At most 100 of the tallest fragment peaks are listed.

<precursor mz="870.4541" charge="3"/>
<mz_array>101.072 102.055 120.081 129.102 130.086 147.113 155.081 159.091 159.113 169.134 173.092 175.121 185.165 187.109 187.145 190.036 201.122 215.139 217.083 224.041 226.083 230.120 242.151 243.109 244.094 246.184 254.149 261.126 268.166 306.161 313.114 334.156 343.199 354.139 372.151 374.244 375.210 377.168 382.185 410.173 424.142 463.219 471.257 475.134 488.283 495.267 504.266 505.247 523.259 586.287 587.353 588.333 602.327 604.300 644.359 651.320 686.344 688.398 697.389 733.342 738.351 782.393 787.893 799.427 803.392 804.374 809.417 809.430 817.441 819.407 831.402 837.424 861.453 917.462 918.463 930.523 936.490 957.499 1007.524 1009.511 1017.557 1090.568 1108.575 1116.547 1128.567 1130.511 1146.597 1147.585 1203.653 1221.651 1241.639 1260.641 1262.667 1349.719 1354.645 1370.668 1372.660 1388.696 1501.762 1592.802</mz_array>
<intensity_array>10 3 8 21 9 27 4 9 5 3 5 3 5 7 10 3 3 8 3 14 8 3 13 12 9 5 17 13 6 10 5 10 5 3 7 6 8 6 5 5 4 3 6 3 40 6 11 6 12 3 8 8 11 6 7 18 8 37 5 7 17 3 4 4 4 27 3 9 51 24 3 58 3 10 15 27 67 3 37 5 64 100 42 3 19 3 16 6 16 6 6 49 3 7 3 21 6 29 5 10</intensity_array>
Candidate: SANHIQSVVATIQNESIETVNNIK - confident, 99%
Modified residues: none; Chemical formula: C110H185N33O40; Precursor error: -2.0 ppm; Explained intensity: 75%; Backbone bonds with an ion: 19 of 23; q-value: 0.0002; Organism: Bacillus subtilis
Interpreted peaks:
m/z 101.072: immonium Q
m/z 102.055: immonium E
m/z 129.102: y1-H2O
m/z 130.086: y1-NH3
m/z 147.113: y1
m/z 155.081: internal-AT-H2O
m/z 159.113: internal-SV-CO
m/z 173.092: internal-AT
m/z 187.109: internal-SV
m/z 187.145: internal-TI-CO
m/z 201.122: internal-SI
m/z 215.139: internal-TI
m/z 217.083: internal-ES
m/z 226.083: internal-NE-H2O
m/z 242.151: internal-IQ
m/z 243.109: internal-QN
m/z 244.094: internal-NE
m/z 343.199: internal-TIQ
m/z 354.139: internal-QNE-H2O
m/z 372.151: internal-QNE
m/z 374.244: y3
m/z 382.185: a4
m/z 410.173: b4
m/z 471.257: y4-NH3
m/z 488.283: y4
m/z 495.267: b10-H2O++
m/z 504.266: b10++
m/z 505.247: b5-H2O
m/z 523.259: b5
m/z 587.353: y5
m/z 602.327: b12-H2O++
m/z 651.320: b6
m/z 686.344: y12-NH3++
m/z 688.398: y6
m/z 738.351: b7
m/z 787.893: b15-H2O++
m/z 799.427: y7-H2O
m/z 809.430: a8
m/z 817.441: y7
m/z 819.407: b8-H2O
m/z 837.424: b8
m/z 930.523: y8
m/z 936.490: b9
m/z 1007.524: b10
m/z 1017.557: y9
m/z 1090.568: b11-H2O
m/z 1108.575: b11
m/z 1146.597: y10
m/z 1203.653: b12-H2O
m/z 1221.651: b12
m/z 1260.641: y11
m/z 1349.719: b13
m/z 1388.696: y12
m/z 1592.802: b15

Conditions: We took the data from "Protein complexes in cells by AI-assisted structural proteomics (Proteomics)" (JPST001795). Sample organism: Bacillus subtilis subsp. subtilis str. 168. Experimental condition: strain: 168. Proteins were cut into peptides with trypsin. Acquisition was done on Q Exactive.